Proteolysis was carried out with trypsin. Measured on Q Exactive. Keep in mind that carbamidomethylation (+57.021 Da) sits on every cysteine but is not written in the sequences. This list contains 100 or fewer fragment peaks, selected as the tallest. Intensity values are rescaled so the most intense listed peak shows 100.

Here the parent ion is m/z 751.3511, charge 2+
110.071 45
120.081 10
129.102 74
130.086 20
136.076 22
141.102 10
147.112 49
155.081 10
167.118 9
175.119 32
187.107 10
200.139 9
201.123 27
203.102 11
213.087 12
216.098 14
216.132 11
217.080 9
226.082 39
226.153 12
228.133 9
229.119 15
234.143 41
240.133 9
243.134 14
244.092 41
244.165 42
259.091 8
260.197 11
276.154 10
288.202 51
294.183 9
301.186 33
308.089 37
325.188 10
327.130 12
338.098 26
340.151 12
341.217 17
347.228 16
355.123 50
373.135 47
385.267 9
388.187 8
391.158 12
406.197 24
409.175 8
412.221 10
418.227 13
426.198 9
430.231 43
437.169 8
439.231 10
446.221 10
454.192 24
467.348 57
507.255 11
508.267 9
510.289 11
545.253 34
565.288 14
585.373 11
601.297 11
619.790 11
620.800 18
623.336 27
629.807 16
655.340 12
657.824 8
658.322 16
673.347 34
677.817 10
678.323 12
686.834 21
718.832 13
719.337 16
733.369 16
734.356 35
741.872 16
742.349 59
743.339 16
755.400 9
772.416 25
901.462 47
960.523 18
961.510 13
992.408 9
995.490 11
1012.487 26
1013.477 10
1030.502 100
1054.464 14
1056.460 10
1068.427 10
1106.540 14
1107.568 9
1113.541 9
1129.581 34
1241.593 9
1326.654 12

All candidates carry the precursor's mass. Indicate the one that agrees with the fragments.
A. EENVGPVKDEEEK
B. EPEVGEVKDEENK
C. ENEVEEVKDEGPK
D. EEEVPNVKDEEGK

ENEVEEVKDEGPK, labeled C.

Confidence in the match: 90%
Matched peaks:
- y1-H2O, 129.102
- y1-NH3, 130.086
- y1, 147.112
- internal GP, 155.081
- internal EV-CO, 201.123
- a2, 216.098
- b2-H2O, 226.082
- y2-H2O, 226.153
- internal EV, 229.119
- b2, 244.092
- y2, 244.165
- internal EE, 259.091
- y3, 301.186
- b3-H2O, 355.123
- b3, 373.135
- y4-H2O, 412.221
- y4, 430.231
- b4-H2O, 454.192
- y5, 545.253
- y10++, 565.288
- y11-H2O++, 620.800
- y11++, 629.807
- y6-H2O, 655.340
- y6, 673.347
- y12-H2O++, 677.817
- y12-NH3++, 678.323
- y12++, 686.834
- precursor-H2O++, 742.349
- y7-NH3, 755.400
- y7, 772.416
- y8, 901.462
- y9-H2O, 1012.487
- y9-NH3, 1013.477
- y9, 1030.502
- b9-H2O, 1054.464
- y10, 1129.581
- y11-NH3, 1241.593